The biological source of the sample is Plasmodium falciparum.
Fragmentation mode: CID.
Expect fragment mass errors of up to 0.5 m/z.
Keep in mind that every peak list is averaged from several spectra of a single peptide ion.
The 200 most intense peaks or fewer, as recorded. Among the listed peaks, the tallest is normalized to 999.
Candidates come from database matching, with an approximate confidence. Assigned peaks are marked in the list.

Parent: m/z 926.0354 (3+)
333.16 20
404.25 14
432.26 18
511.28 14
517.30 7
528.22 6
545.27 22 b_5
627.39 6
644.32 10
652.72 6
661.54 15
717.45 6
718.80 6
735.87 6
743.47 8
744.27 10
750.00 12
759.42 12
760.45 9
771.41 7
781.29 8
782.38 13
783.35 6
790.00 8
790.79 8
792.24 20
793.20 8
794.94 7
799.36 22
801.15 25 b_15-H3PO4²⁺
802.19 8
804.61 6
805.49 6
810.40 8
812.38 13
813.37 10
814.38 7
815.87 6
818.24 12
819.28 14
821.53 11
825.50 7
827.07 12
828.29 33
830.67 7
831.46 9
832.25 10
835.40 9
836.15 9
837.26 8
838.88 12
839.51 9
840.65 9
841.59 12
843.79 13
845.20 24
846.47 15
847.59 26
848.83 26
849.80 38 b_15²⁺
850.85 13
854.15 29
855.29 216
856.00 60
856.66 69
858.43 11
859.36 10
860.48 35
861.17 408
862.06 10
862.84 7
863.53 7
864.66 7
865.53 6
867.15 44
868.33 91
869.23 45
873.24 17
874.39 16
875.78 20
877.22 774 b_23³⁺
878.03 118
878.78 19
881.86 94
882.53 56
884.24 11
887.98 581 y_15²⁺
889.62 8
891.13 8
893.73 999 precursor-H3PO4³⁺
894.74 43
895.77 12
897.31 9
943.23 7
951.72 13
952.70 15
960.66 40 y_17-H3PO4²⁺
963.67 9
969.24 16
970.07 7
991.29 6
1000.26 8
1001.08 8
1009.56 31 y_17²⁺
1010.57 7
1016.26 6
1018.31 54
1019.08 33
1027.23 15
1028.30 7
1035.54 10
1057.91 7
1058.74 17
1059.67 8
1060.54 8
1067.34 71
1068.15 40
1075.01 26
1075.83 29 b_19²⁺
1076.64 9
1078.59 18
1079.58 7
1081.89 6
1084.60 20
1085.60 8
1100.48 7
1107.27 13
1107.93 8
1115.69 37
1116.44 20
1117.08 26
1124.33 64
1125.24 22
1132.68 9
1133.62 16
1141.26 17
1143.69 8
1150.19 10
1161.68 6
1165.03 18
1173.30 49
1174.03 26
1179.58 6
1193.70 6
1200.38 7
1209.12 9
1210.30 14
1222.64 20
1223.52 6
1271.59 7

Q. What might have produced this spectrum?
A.
#1 C(+57.02)GDVIVDDKNGS(+79.97)DKDS(+79.97)GNNDIHNK, probability 99%

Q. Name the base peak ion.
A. The ion precursor-H3PO4³⁺ accounts for m/z 893.73: the whole peptide after loss of phosphoric acid.